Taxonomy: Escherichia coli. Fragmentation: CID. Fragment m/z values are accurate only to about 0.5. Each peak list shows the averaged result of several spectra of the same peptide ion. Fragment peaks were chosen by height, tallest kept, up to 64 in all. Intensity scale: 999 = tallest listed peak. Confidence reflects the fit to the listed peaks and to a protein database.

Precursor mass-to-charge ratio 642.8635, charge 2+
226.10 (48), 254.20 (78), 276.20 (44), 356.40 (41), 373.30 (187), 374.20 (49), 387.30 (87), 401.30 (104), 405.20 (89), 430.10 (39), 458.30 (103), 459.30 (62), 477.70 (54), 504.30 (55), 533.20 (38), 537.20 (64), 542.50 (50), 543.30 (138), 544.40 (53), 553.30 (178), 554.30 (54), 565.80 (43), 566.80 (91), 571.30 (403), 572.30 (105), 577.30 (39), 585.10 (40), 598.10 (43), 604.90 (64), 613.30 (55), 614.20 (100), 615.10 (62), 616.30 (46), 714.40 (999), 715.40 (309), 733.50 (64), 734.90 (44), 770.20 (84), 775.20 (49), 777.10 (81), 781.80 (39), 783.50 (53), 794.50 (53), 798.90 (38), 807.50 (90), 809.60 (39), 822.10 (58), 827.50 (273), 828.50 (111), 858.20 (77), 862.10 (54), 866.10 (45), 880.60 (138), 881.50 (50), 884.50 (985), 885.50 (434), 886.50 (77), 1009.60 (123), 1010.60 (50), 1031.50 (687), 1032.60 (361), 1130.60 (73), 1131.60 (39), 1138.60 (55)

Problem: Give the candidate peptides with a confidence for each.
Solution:
- GPVFGLPLVEEK 99%

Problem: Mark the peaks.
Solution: 276.20 y_2+, 405.20 y_3+, 504.30 y_4+, 714.40 y_6+, 827.50 y_7+, 884.50 y_8+, 1031.50 y_9+, 1130.60 y_10+, 565.80 y_10++, 254.20 b_3+, 401.30 b_4+, 458.30 b_5+, 571.30 b_6+, 880.60 b_9+, 1009.60 b_10+, 1138.60 b_11+, 553.30 b_6-H2O+, 226.10 a_3+, 373.30 a_4+, 543.30 a_6+, 554.30 b_6-H2O+ M+1, 572.30 b_6+ M+1, 715.40 y_6+ M+1, 828.50 y_7+ M+1, 881.50 b_9+ M+1, 885.50 y_8+ M+1, 1010.60 b_10+ M+1, 1032.60 y_9+ M+1, 1131.60 y_10+ M+1

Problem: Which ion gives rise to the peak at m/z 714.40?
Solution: That peak, m/z 714.40, is y_6+: the last 6 residues (PLVEEK), charge 1+.

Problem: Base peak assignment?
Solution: The annotation at m/z 714.40 is y_6+, which stands for the last 6 residues (PLVEEK), charge 1+.

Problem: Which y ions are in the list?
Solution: y2, y3, y4, y6, y7, y8, y9 and y10.